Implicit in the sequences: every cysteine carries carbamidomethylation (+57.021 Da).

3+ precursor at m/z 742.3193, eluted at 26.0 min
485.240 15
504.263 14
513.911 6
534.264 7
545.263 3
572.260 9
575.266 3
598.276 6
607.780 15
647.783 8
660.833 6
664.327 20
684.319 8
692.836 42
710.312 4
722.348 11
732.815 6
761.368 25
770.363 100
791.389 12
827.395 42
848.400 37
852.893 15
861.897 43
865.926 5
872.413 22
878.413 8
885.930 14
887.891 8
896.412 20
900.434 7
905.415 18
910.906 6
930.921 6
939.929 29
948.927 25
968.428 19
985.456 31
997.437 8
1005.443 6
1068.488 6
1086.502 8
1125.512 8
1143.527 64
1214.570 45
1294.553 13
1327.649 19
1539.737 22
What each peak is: 504.26 = y4, 761.37 = y7 +AAD, 848.40 = y8 +S, 985.46 = y9 +H, 1086.50 = y10 +T, 1143.53 = y11 +G, 572.26 = y11^2+, 1214.57 = y12 +A, 607.78 = y12^2+, 1327.65 = y13 +L, 664.33 = y13^2+, 1539.74 = y15 +PD, 770.36 = y15^2+, 827.40 = y16^2+ +N, 910.91 = y17^2+ +S[+79.9663], 968.43 = y9-17, 1068.49 = y10-18, 1125.51 = y11-18, 861.90 = y17-98^2+, 905.42 = y18-98^2+, 948.93 = y19-98^2+
Peptide call: VMSSS[+79.9663]NPDLAGTHSAADEEVK [toss-up] or VMSS[+79.9663]SNPDLAGTHSAADEEVK [long shot] or VMS[+79.9663]SSNPDLAGTHSAADEEVK [long shot]
These differ only in where the modification sits.
From protein: Dedicator of cytokinesis protein 8 (DOCK8, Q8NF50); Position in protein: 900-920; Species: Homo sapiens; Precursor neutral mass: 2223.936 Da

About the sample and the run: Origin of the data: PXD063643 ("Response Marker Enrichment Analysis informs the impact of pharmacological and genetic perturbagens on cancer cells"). Sample source (organism): Homo sapiens. The sample was digested using trypsin. Recorded on Q Exactive.